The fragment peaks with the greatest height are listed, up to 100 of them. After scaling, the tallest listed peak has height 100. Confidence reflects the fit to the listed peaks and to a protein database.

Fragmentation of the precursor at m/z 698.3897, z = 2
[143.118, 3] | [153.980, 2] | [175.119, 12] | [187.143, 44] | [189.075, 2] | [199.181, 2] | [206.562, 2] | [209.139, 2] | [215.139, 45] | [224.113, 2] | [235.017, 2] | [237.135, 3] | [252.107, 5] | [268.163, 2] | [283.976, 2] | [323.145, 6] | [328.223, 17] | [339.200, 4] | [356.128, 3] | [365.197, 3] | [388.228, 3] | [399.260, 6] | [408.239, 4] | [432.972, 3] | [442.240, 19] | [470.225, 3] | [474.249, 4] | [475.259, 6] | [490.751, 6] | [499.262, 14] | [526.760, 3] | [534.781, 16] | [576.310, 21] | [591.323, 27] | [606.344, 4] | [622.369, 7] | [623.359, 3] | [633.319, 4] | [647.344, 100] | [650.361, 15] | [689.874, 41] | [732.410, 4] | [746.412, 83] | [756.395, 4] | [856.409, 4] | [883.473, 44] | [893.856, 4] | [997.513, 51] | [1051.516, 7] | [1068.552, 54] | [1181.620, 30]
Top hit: TLLANHVATSNVR, 99%
Theoretical neutral mass: 1394.7630 Da
Share of listed intensity explained: 88%
Cleavages seen: 10 of 12
Order taken from the database: T1-L2, N11-V12
Annotation: y1 (175.119); a2 (187.143); internal HV-CO (209.139); b2 (215.139); internal NH-CO (224.113); internal HV (237.135); internal NH (252.107); internal ANH (323.145); b3 (328.223); y7-NH3++ (365.197); y3 (388.228); b4 (399.260); y8++ (442.240); y4 (475.259); y9-NH3++ (490.751); y9++ (499.262); y10++ (534.781); y5 (576.310); y11++ (591.323); a6 (622.369); y6 (647.344); b6 (650.361); p-NH3++ (689.874); b7-NH3 (732.410); y7 (746.412); y8 (883.473); y9 (997.513); y10-NH3 (1051.516); y10 (1068.552)

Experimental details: The biological material was derived from Arabidopsis thaliana. Peptides were produced with trypsin as the protease.